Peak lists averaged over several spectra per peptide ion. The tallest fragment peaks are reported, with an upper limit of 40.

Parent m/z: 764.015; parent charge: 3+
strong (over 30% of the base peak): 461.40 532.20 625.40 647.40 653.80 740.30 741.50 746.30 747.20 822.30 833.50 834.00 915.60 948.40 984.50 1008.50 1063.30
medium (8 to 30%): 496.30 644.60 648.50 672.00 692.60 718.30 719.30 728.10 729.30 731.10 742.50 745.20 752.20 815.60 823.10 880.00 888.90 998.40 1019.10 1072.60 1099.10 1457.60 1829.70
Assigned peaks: 461.40 y3, 532.20 y4, 647.40 y5, 948.40 y7, 1063.30 y8, 653.80 y10^2+, 998.40 y16^2+, 496.30 b5, 625.40 b6, 740.30 b7, 984.50 b9, 672.00 b12^2+, 1457.60 b13, 729.30 b13^2+, 822.30 b14^2+, 880.00 b15^2+, 1829.70 b16, 915.60 b16^2+, 1008.50 b17^2+, 1072.60 b18^2+, 718.30 y11-H2O^2+, 888.90 y14-H2O^2+, 833.50 y6 or y13^2+, 648.50 y5 iso1
Best match: PVVSIEDPFDQDDWDAWQK
Confidence in the match: 0.99
PTMs: none; Calculated mass: 2289.0226 Da; Intensity explained: 71%; Backbone bonds with an ion: 13 of 18; Protein's organism: Rattus norvegicus; Residues whose order the peaks leave open: P1-V3, S4-I5, P8-F9, D10-Q11

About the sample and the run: Sampled organism(s): Rattus norvegicus. Acquired with CID fragmentation. Fragment tolerance: 0.5 m/z.